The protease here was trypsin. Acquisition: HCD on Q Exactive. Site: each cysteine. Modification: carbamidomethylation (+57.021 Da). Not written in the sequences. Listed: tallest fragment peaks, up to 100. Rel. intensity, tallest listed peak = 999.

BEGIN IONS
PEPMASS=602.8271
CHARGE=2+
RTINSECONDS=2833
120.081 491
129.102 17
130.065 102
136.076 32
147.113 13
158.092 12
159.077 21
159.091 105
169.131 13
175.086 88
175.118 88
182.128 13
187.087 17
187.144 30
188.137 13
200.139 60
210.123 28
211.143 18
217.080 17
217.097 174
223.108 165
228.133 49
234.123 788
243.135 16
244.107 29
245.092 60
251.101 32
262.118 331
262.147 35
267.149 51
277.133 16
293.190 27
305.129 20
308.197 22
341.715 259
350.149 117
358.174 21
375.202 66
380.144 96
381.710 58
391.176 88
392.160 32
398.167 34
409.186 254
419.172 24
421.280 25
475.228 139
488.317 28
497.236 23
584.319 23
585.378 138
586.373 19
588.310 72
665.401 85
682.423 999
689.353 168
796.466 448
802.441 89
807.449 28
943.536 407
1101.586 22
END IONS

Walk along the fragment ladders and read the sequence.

The neutral mass of the precursor (m/z 602.8271, 2+) is 1203.640 Da.

y ions read from the C-terminal end; the starting point is water plus a proton (19.018):
y1 175.118: +156.100 = R
y2 262.147: +87.029 = S
y4 488.317: +226.170 = perhaps L/I + L/I
y6 682.423: +194.106 = perhaps P + P
y7 796.466: +114.043 = N
y8 943.536: +147.070 = F
Last y -> MH+ (whole peptide): 261.11 = a gap that could be F + N

b series | from N-terminus | start H+ (1.007):
b2 262.118: +261.111 = a gap that could be F + N
b3 409.186: +147.068 = F

From these steps alone: [261.111 Da]FN[194.106 Da][226.170 Da]SR.

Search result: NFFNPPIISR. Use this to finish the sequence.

NF accounts for the 261.111 gap (calc. 261.111).
PP accounts for the 194.106 gap (calc. 194.106).
II accounts for the 226.170 gap (calc. 226.168).
The peptide's calculated mass is 1203.640 Da.

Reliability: almost certain, 99%
Ions assigned: 120.081 [imm(F)] | 158.092 [y1-NH3] | 175.118 [y1] | 211.143 [internal PI] | 234.123 [a2] | 244.107 [b2-H2O] | 245.092 [b2-NH3] | 262.118 [b2] | 262.147 [y2] | 293.190 [y5^2+] | 308.197 [internal PPI] | 341.715 [y6^2+] | 391.176 [b3-H2O] | 392.160 [b3-NH3] | 409.186 [b3] | 421.280 [internal PPII] | 488.317 [y4] | 665.401 [y6-NH3] | 682.423 [y6] | 796.466 [y7] | 943.536 [y8]